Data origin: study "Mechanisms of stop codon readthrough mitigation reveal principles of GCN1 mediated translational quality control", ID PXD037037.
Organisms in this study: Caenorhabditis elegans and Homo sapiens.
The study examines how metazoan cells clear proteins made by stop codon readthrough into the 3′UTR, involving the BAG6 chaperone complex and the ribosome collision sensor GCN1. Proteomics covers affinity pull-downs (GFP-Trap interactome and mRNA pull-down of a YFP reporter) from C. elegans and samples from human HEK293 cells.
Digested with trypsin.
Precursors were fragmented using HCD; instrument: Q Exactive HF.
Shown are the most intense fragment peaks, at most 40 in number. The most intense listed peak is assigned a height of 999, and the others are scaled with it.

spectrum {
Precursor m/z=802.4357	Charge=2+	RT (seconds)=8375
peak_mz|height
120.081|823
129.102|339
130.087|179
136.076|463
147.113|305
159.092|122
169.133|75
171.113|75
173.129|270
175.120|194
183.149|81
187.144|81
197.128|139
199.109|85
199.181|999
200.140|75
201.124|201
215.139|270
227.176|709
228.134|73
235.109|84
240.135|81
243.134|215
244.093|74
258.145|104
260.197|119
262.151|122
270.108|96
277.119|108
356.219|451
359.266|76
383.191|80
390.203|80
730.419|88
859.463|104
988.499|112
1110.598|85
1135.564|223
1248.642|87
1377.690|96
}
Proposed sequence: LIEIFEENEQVLK, probability 0.99
PTMs: none | Monoisotopic mass: 1602.8505 Da | Error: +4.0 ppm | Bonds covered: 7 of 12 | Protein: LIN-65L (lin-65, Q95XN0) | Stretches of unproven order: F5-N8, E9-Q10
Peak identities:
* 147.113 = y1
* 260.197 = y2
* 359.266 = y3
* 1135.564 = y9
* 1248.642 = y10
* 1377.690 = y11
* 227.176 = b2
* 356.219 = b3
* 988.499 = b8
* 129.102 = y1-H2O
* 130.087 = y1-NH3
* 199.181 = a2
* 200.140 = int. QV-CO
* 215.139 = int. IE-CO
* 228.134 = int. QV
* 243.134 = int. IE
* 244.093 = int. EN
* 277.119 = int. FE
* 390.203 = int. EIF
* 120.081 = imm(F)